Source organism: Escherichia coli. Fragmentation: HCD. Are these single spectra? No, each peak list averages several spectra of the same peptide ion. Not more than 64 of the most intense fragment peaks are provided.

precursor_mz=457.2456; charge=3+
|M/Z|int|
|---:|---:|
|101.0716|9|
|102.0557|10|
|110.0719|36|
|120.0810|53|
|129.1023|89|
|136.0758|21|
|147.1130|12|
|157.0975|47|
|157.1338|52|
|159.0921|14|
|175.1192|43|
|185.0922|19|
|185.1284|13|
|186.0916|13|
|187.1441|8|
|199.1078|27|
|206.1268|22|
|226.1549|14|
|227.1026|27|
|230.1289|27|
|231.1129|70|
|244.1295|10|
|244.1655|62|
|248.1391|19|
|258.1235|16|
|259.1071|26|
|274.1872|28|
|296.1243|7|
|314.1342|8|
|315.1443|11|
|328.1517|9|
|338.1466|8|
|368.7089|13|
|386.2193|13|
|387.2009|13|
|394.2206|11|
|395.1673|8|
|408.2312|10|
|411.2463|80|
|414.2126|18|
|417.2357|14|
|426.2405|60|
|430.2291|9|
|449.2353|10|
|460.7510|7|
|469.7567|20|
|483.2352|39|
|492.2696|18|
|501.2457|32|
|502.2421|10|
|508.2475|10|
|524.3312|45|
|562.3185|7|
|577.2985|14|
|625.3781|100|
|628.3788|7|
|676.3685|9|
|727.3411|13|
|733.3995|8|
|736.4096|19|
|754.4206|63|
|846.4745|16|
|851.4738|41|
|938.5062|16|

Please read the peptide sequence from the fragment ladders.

A neutral mass of 1368.715 Da follows from the precursor at m/z 457.2456 with charge 3+.

y fragments, read from the C-terminus, starting with one water and one proton (19.018):
y1 175.1192: +156.1014 = R
y2 274.1872: +99.0680 = V
y3 411.2463: +137.0591 = H
y4 524.3312: +113.0849 = L/I
y5 625.3781: +101.0469 = T
y6 754.4206: +129.0425 = E
y7 851.4738: +97.0532 = P
y8 938.5062: +87.0324 = S
How far from the last y ion to MH+? 431.22 = a gap, left open

What the steps support is <gap 431.22>SPETLHVR; they leave the rest open. Each L may be isoleucine.

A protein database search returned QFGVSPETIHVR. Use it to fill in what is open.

431.22 = QFGV (calculated 431.217)
The whole peptide comes to 1368.715 Da, against 1368.715 measured.

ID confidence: secure
Interpreted peaks:
- 175.12: y1
- 274.19: y2
- 411.25: y3
- 206.13: y3++
- 524.33: y4
- 625.38: y5
- 754.42: y6
- 851.47: y7
- 426.24: y7++
- 938.51: y8
- 469.76: y8++
- 394.22: y3-NH3
- 736.41: y6-H2O
- 368.71: y6-H2O++
- 417.24: y7-H2O++
- 460.75: y8-H2O++
- 258.12: b2-H2O
- 259.11: b2-NH3
- 315.14: b3-H2O
- 414.21: b4-H2O
- 501.25: b5-H2O
- 727.34: b7-H2O
- 101.07: a1
- 248.14: a2
- 129.10: internal GV-CO
- 157.10: internal GV
- 185.09: internal SP
- 199.11: internal PE-CO
- 227.10: internal PE
- 244.13: internal GVS
- 296.12: internal SPE-H2O
- 314.13: internal SPE
- 328.15: internal PET
- 102.06: imm E
- 110.07: imm H
- 120.08: imm F
- 502.24: b5-H2O isotope